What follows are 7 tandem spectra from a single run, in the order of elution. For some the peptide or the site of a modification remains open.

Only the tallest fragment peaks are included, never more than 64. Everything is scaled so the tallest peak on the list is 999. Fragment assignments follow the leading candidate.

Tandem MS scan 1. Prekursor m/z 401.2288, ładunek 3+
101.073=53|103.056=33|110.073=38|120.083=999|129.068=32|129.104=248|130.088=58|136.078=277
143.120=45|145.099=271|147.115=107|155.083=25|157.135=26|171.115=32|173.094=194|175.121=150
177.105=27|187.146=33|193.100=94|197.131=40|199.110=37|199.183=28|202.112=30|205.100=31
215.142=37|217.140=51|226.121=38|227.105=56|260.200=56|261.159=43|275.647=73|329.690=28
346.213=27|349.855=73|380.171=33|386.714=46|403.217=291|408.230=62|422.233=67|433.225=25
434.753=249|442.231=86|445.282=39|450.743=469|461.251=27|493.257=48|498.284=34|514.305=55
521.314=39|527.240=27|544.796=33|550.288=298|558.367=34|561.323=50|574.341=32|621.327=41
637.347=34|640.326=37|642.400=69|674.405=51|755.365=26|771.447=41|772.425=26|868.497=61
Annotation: 175.121 -> y1+ +R; 514.305 -> y4+ +LPE; 642.400 -> y5+ +K; 771.447 -> y6+ +E; 868.497 -> y7+ +P; 434.753 -> y7++; 544.796 -> y9++ +GY; 171.115 -> b2+ +IG; 143.120 -> a2+; 136.078 -> imm Y
First choice: IGYPEKLPER
How sure: 95%
Elemental formula: C55H88N14O16
Intensity explained: 17%
Bond coverage: 7 of 9
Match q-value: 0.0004

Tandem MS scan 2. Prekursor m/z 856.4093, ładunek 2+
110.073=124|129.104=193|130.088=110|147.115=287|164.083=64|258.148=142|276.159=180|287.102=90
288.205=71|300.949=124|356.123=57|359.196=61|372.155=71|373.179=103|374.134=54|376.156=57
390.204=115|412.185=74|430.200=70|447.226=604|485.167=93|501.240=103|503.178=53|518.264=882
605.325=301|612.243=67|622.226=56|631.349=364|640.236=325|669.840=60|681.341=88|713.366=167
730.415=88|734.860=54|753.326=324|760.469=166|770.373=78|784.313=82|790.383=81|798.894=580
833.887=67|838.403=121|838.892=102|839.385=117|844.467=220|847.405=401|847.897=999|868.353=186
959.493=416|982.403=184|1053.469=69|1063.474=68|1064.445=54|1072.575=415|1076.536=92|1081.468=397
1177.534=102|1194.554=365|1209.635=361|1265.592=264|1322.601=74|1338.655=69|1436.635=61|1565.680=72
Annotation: 147.115 -> y1+ +K; 276.159 -> y2+ +E; 390.204 -> y3+ +N; 447.226 -> y4+ +G; 518.264 -> y5+ +A; 631.349 -> y6+ +I; 730.415 -> y7+ +V; 844.467 -> y8+ +N; 959.493 -> y9+ +D; 1072.575 -> y10+ +L; 1209.635 -> y11+ +H; 605.325 -> y11++; 669.840 -> y12++ +E; 713.366 -> y13++ +S; 770.373 -> y14++ +N; 798.894 -> y15++ +G; 287.102 -> b3+ +N[Deamidated]GN; 374.134 -> b4+ +S; 503.178 -> b5+ +E; 640.236 -> b6+ +H; 753.326 -> b7+ +L; 868.353 -> b8+ +D; 982.403 -> b9+ +N; 1081.468 -> b10+ +V; 1194.554 -> b11+ +I; 1265.592 -> b12+ +A; 1322.601 -> b13+ +G; 129.104 -> y1-H2O+; 130.088 -> y1-NH3+; 258.148 -> y2-H2O+; 373.179 -> y3-NH3+; 430.200 -> y4-NH3+; 501.240 -> y5-NH3+; 790.383 -> y15-NH3++; 356.123 -> b4-H2O+; 485.167 -> b5-H2O+; 622.226 -> b6-H2O+; 1064.445 -> b10-NH3+; 1177.534 -> b11-NH3+; 612.243 -> a6+; 1053.469 -> a10+; 847.405 -> prec-H2O++; 847.897 -> prec-NH3++; 372.155 -> internal AGNE; 110.073 -> imm H
First choice: N[Deamidated]GNSEHLDNVIAGNEK
How sure: 99%
Elemental formula: C69H110N22O29
Intensity explained: 87%
Bond coverage: 15 of 15
Organism: Leuconostoc gasicomitatum

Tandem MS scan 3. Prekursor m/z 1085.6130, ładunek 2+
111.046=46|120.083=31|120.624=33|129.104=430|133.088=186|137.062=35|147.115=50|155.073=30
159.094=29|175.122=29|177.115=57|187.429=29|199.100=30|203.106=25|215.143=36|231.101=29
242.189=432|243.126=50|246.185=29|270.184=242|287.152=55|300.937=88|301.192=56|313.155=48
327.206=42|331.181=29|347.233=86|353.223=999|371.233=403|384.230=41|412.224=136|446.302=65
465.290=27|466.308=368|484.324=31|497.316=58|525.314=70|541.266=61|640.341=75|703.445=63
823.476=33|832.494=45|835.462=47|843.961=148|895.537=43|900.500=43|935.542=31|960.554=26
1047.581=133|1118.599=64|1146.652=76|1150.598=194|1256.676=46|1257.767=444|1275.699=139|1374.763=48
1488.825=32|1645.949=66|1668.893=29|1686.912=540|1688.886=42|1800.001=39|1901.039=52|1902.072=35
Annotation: 147.115 -> y1+ +K; 246.185 -> y2+ +V; 347.233 -> y3+ +T; 446.302 -> y4+ +V; 703.445 -> y7+ +GTV; 832.494 -> y8+ +E; 960.554 -> y9+ +Q; 1047.581 -> y10+ +S; 1146.652 -> y11+ +V; 1275.699 -> y12+ +E; 1374.763 -> y13+ +V; 1686.912 -> y16+ +PTN; 843.961 -> y16++; 1800.001 -> y17+ +L; 900.500 -> y17++; 1901.039 -> y18+ +T; 270.184 -> b2+ +[Carbamidomethyl]-VI; 371.233 -> b3+ +T; 484.324 -> b4+ +L; 895.537 -> b8+; 1668.893 -> y16-H2O+; 353.223 -> b3-H2O+; 466.308 -> b4-H2O+; 129.104 -> a1+; 242.189 -> a2+; 215.143 -> internal IT; 313.155 -> internal PTN; 412.224 -> internal PTNV; 541.266 -> internal PTNVE; 640.341 -> internal PTNVEV
First choice: [Carbamidomethyl]-VITLPTNVEVSQEGTVVTVK
How sure: 75%

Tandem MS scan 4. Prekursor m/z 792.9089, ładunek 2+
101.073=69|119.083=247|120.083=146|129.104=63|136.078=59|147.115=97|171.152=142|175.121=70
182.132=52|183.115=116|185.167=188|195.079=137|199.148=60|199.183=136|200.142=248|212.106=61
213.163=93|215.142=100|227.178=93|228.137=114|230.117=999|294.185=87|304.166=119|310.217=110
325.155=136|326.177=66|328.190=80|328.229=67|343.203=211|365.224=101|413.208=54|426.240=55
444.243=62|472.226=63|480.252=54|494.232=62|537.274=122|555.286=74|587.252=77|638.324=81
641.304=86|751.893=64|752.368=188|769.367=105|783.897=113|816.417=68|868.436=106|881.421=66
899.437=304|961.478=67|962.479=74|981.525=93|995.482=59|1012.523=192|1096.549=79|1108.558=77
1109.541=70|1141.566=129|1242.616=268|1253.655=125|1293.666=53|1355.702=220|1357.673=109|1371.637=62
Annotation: 147.115 -> y1+ +K; 294.185 -> y2+ +F; 365.224 -> y3+ +A; 480.252 -> y4+ +N[Deamidated]; 537.274 -> y5+ +G; 638.324 -> y6+ +T; 752.368 -> y7+ +N; 899.437 -> y8+ +F; 1012.523 -> y9+ +I; 1141.566 -> y10+ +E; 1242.616 -> y11+ +T; 1355.702 -> y12+ +L; 230.117 -> b2+ +TQ; 343.203 -> b3+ +L; 129.104 -> y1-H2O+; 881.421 -> y8-H2O+; 212.106 -> b2-H2O+; 326.177 -> b3-NH3+; 426.240 -> b4-H2O+; 555.286 -> b5-H2O+; 783.897 -> prec-H2O++; 215.142 -> internal LT; 101.073 -> imm Q; 120.083 -> imm F
First choice: TQLTEIFNTGN[Deamidated]AFK
How sure: 99%
Elemental formula: C71H109N17O24
Intensity explained: 50%
Bond coverage: 12 of 13
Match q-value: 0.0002
Organism: Leuconostoc gasicomitatum

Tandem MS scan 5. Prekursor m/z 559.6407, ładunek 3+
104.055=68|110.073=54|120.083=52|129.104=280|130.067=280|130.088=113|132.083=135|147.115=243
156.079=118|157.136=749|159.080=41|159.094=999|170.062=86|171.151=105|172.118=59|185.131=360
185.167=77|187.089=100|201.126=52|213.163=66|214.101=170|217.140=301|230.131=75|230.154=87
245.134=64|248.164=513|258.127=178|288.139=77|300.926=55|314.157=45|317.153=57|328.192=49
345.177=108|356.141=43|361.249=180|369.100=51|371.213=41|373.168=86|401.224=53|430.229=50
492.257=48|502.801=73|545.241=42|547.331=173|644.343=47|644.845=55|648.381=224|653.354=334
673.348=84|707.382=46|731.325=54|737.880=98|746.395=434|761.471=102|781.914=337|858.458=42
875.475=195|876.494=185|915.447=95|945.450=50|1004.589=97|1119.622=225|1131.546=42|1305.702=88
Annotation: 147.115 -> y1+ +K; 248.164 -> y2+ +T; 361.249 -> y3+ +I; 547.331 -> y4+ +W; 648.381 -> y5+ +T; 761.471 -> y6+ +I; 876.494 -> y7+ +D; 1004.589 -> y8+ +K; 502.801 -> y8++; 1119.622 -> y9+ +D; 1305.702 -> y10+ +W; 653.354 -> y10++; 746.395 -> y11++ +W; 781.914 -> y12++ +A; 185.131 -> b2+ +LA; 371.213 -> b3+ +W; 915.447 -> b7+; 129.104 -> y1-H2O+; 130.088 -> y1-NH3+; 230.154 -> y2-H2O+; 644.343 -> y10-H2O++; 644.845 -> y10-NH3++; 737.880 -> y11-NH3++; 157.136 -> a2+; 230.131 -> internal AW-CO; 258.127 -> internal AW; 288.139 -> internal TW; 345.177 -> internal WW-CO; 373.168 -> internal WW; 401.224 -> internal ITW; 545.241 -> internal WDKD; 159.094 -> imm W
First choice: LAWWDKDITWITK at M+1
How sure: 99%
Elemental formula: C82H118N18O20
Intensity explained: 71%
Bond coverage: 12 of 12
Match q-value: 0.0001

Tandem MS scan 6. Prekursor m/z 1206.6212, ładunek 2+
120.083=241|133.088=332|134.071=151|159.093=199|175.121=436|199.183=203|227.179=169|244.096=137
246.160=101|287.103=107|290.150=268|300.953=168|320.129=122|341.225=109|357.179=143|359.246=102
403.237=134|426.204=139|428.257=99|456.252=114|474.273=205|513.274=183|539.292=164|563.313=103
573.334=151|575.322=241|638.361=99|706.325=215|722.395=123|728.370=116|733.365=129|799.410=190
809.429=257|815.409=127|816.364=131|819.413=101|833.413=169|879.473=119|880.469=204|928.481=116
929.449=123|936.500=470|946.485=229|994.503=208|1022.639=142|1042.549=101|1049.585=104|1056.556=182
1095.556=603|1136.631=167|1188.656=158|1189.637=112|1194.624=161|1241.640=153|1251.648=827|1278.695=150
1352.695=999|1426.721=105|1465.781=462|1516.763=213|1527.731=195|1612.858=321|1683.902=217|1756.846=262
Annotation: 175.121 -> y1+ +R; 290.150 -> y2+ +D; 403.237 -> y3+ +I; 474.273 -> y4+ +A; 575.322 -> y5+ +T; 722.395 -> y6+ +F; 809.429 -> y7+ +S; 880.469 -> y8+ +A; 994.503 -> y9+ +N; 1095.556 -> y10+ +T; 1194.624 -> y11+ +V; 1251.648 -> y12+ +G; 1352.695 -> y13+ +T; 1465.781 -> y14+ +I; 1612.858 -> y15+ +F; 1683.902 -> y16+ +A; 227.179 -> b2+ +LI; 341.225 -> b3+ +N; 513.274 -> b5+ +GD; 728.370 -> b7+ +SQ; 799.410 -> b8+ +A; 946.485 -> b9+ +F; 928.481 -> b9-H2O+; 929.449 -> b9-NH3+; 1042.549 -> b10-NH3+; 199.183 -> a2+; 287.103 -> internal NGD; 120.083 -> imm F
First choice: LINGDSQAFITGVTNASFTAIDR at M+1
How sure: 90%
Elemental formula: C105H167N29O36
Intensity explained: 57%
Bond coverage: 19 of 22
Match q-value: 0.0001

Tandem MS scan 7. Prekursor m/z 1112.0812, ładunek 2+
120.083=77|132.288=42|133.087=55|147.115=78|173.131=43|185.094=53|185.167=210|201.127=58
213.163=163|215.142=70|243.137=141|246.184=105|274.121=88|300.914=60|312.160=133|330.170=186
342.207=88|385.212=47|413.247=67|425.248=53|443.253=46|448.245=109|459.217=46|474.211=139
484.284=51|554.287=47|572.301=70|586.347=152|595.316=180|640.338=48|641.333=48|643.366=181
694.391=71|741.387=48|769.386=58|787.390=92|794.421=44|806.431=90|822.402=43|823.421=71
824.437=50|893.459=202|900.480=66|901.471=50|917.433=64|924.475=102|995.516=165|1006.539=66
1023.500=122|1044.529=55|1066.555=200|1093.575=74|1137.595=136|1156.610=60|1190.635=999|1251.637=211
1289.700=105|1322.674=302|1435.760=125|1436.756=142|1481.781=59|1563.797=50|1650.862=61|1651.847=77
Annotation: 147.115 -> y1+ +K; 246.184 -> y2+ +V; 448.245 -> y4+ +SD; 595.316 -> y5+ +F; 694.391 -> y6+ +V; 924.475 -> y8+ +TE; 995.516 -> y9+ +A; 1066.555 -> y10+ +A; 1137.595 -> y11+ +A; 1251.637 -> y12+ +N; 1322.674 -> y13+ +A; 1435.760 -> y14+ +L; 1650.862 -> y16+ +SQ; 243.137 -> b2+ +LE; 330.170 -> b3+ +S; 443.253 -> b4+ +L; 572.301 -> b5+ +E; 787.390 -> b7+ +SQ; 900.480 -> b8+ +L; 312.160 -> b3-H2O+; 425.248 -> b4-H2O+; 554.287 -> b5-H2O+; 769.386 -> b7-H2O+; 215.142 -> a2+; 173.131 -> internal SL-CO; 201.127 -> internal SL; 459.217 -> internal ESLE; 120.083 -> imm F; 1436.756 -> y14+ isotope
First choice: LESLESQLANAAATEVFSDVK at M+1
How sure: 99%
Elemental formula: C96H156N24O36
Intensity explained: 45%
Bond coverage: 16 of 20
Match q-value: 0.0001
Organism: Leuconostoc gasicomitatum

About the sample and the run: Conditions of this sample: material: bacterial cells; medium: meat simulation medium; time: exponential growth phase. The protease here was trypsin. Spectra from Q Exactive HF-X, fragmentation method HCD.